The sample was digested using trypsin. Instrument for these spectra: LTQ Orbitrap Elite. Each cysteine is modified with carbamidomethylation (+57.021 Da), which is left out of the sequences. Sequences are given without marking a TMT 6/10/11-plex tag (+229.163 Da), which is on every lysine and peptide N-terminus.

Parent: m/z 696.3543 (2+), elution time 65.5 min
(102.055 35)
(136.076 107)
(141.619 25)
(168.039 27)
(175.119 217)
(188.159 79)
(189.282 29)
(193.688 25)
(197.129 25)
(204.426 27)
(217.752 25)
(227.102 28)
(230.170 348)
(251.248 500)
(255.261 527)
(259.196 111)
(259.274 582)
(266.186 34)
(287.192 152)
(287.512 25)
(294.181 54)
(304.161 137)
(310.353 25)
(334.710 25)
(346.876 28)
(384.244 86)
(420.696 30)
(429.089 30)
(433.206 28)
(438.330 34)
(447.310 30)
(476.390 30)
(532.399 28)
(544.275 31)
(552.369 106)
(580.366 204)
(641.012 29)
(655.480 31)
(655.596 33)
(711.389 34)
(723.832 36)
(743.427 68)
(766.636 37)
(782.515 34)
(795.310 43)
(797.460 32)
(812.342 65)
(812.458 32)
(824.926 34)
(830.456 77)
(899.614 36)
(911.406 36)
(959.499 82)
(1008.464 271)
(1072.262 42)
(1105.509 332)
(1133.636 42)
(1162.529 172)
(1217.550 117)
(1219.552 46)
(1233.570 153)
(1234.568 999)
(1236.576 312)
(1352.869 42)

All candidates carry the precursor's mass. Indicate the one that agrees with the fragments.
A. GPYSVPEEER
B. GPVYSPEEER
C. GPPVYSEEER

Candidate C, GPPVYSEEER.

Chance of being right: 99%
Peaks accounted for: y1 175.12; y2 304.16; y3 433.21; y6 812.34; y7 911.41; y8 1008.46; y9 1105.51; b1 287.19; b2 384.24; b4 580.37; b5 743.43; b6 830.46; b7 959.50; y6-NH3 795.31; b6-H2O 812.46; a1 259.20; a4 552.37; int PPV 294.18; int PPVYS 544.28; immonium E 102.06; immonium Y 136.08; intact tag 230.17